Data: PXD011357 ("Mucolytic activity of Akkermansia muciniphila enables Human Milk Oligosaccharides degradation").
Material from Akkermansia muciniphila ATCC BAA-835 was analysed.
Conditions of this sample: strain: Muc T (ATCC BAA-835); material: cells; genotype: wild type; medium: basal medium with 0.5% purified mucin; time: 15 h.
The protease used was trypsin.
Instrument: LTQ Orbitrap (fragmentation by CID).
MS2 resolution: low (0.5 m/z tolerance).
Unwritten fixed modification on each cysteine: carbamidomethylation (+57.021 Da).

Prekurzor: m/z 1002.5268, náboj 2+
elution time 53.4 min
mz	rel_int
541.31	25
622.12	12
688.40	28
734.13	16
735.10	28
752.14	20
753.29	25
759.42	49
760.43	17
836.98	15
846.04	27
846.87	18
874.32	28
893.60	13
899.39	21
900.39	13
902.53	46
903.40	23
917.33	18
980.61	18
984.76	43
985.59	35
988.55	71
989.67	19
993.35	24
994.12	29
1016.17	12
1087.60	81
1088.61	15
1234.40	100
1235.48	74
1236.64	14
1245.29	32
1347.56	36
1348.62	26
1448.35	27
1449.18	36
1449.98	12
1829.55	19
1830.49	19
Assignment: SLLGNATLFVNDAFGTAHR - 90%
Modified residues: none
Precursor error: +8.3 ppm
Explained intensity: 65%
Backbone bonds with an ion: 10 of 18
Source protein: Phosphoglycerate kinase (pgk, B2UKW8)
Protein positions: 133-151
Neutral mass: 2003.039 Da
Order not shown by the fragments: S1-L2, G4-T7, G15-R19
What each peak is: y5 (541.31) | y6 (688.40) | y7 (759.42) | y8 (874.32) | y9 (988.55) | y10 (1087.60) | y11 (1234.40) | y12 (1347.56) | y16++ (846.04) | y17++ (902.53) | b9 (917.33) | y16-H2O++ (836.98) | y17-H2O++ (893.60) | b8-NH3 (753.29) | b9-H2O (899.39) | prec-H2O++ (993.35) | y7 isotope (760.43) | b9-H2O isotope (900.39) | y9 isotope (989.67) | y10 isotope (1088.61) | y11 isotope (1235.48) | y12 isotope (1348.62)